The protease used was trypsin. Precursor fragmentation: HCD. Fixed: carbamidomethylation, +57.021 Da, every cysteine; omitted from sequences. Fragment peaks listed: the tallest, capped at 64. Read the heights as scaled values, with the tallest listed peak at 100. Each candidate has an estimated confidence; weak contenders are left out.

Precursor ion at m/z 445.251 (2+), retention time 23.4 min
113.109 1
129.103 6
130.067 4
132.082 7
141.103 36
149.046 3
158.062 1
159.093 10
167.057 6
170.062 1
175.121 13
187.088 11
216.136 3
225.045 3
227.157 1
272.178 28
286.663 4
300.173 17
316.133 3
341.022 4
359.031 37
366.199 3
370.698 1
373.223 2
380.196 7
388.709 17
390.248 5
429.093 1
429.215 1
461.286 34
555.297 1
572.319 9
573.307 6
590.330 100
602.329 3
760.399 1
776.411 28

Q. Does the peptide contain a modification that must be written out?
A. No modifications to list.

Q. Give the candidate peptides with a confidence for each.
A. LWEASKR, probability 0.99

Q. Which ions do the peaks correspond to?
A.
y5	590.33
y4	461.29
a2	272.18
y6	776.41
y6^2	388.71
b2	300.17
y1	175.12
immonium W	159.09
y5-H2O	572.32
y6-NH3^2	380.20
y5-NH3	573.31
y3	390.25
y5-H2O^2	286.66
WE internal	316.13
SK internal	216.14
y3-NH3	373.22
b3	429.22

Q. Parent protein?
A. Dehydrogenase/reductase SDR family member 13 (DHRS13, Q6UX07), residues 303 to 309.

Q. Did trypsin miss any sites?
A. The missed-cleavage count is 1, with no cut after K6.